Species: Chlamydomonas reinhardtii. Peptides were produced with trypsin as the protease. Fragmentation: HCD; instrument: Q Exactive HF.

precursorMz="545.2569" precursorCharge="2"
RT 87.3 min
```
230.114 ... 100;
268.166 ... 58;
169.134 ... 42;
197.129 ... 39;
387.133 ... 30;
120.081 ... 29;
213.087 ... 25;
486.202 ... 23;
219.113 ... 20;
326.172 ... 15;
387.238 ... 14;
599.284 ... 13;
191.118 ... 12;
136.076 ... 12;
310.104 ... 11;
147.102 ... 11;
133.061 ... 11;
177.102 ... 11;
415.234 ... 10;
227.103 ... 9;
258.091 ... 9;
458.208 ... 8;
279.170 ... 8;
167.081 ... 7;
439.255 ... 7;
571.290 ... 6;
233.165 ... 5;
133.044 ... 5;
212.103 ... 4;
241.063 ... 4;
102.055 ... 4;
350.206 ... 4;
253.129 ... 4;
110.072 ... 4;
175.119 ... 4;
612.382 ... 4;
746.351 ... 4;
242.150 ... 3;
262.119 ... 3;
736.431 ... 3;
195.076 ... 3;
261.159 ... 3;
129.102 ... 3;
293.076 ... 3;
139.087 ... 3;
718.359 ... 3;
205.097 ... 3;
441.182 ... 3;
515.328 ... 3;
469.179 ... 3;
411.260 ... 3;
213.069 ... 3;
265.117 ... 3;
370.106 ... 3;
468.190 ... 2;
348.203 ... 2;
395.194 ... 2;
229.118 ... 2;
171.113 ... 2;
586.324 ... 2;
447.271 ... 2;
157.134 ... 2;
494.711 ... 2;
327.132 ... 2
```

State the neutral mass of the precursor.
1088.499 Da, obtained as 2 × (m/z − 1.00728).

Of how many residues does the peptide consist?
9 amino acid residues.

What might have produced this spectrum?
C(cam)PEVLFNPN [99%]

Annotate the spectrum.
immonium E 102.055 | immonium F 120.081 | a1 133.044 | y1 133.061 | y2-H2O 212.103 | y2-NH3 213.087 | y2 230.114 | b2 258.091 | internal PEV 326.172 | y3-NH3 327.132 | b3 387.133 | internal PEVL 439.255 | a4 458.208 | b4-H2O 468.190 | b4 486.202 | a5 571.290 | internal PEVLF 586.324 | b5 599.284 | a6 718.359 | b6 746.351

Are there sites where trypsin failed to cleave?
None were missed.

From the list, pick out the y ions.
y1 and y2.

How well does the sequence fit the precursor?
The computed m/z is 545.2553; the error is therefore +2.9 ppm.

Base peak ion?
It is y2 at m/z 230.114: the last 2 residues (PN), charge 1+.